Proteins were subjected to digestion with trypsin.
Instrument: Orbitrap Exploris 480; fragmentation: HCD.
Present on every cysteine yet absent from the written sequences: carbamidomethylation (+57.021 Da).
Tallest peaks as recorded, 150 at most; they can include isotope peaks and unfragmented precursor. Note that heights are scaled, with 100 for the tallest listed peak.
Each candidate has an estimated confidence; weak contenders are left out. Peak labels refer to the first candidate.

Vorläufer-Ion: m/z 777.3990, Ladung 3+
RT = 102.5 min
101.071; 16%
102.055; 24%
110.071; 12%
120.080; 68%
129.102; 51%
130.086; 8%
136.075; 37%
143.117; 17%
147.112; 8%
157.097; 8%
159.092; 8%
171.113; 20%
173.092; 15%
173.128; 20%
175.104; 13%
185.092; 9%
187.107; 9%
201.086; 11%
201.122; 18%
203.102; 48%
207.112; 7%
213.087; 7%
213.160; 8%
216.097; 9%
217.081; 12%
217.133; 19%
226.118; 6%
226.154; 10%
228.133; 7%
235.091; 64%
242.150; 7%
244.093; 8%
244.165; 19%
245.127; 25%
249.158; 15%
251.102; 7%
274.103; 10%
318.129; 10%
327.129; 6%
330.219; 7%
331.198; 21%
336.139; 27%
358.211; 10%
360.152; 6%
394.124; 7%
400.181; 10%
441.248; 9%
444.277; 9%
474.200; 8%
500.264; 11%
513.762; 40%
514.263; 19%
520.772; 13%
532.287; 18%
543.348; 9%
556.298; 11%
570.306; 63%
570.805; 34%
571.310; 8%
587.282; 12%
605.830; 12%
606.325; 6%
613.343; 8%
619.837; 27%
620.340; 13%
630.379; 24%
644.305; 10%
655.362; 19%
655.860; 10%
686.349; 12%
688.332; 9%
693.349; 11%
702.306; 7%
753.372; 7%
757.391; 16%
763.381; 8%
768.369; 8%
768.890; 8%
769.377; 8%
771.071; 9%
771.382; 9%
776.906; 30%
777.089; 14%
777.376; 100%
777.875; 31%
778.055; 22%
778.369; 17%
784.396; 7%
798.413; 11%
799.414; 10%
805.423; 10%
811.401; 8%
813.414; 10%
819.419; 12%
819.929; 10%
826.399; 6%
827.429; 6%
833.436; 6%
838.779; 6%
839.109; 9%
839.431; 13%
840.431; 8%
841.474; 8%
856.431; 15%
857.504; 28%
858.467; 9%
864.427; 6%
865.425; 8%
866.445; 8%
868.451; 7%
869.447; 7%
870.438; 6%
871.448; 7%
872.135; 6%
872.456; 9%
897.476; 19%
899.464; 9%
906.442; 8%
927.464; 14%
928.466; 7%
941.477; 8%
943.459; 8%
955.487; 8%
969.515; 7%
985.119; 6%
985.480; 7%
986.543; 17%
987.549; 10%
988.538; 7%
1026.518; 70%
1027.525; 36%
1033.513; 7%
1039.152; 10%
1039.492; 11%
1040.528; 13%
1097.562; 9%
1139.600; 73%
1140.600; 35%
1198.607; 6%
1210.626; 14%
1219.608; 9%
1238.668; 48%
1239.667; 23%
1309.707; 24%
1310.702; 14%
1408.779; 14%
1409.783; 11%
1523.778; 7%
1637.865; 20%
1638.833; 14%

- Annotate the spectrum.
  y2	235.091
y3	336.139
y6	693.349
b2	171.113
b7	798.413
b8	897.476
b9	1026.518
b9++	513.762
b10	1139.600
b10++	570.306
b11	1238.668
b11++	619.837
b12	1309.707
b12++	655.362
b13	1408.779
b15	1637.865
b15++	819.419
b17++	941.477
y2-H2O	217.081
y3-H2O	318.129
a2	143.117
p-H2O+++	771.382
internal DP-CO	185.092
internal TT	203.102
internal DP	213.087
internal LV	213.160
internal PF-CO	217.133
internal LQ	242.150
internal PF	245.127
internal NDP	327.129
internal PFI	358.211
internal DPF	360.152
internal AVND	400.181
internal NDPF	474.200
immonium Q	101.071
immonium E	102.055
immonium F	120.080
b9++ 13C	514.263
b10++ 13C	570.805
b10++ 13C2	571.310
b11++ 13C	620.340
b12++ 13C	655.860
b7 13C	799.414
b9 13C	1027.525
b10 13C	1140.600
b11 13C	1239.667
b12 13C	1310.702
b13 13C	1409.783

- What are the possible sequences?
  - VALQRDDVELVAVNDPFITTD | confident, 99%

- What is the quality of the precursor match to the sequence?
  With a calculated m/z of 777.4007, the error comes to -2.1 ppm.

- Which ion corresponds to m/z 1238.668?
  m/z 1238.668 is due to b11, that is, the first 11 residues (VALQRDDVELV), charge 1+.

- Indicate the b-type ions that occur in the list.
  b2, b7, b8, b9, b10, b11, b12, b13, b15 and b17.

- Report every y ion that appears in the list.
  y2, y3 and y6.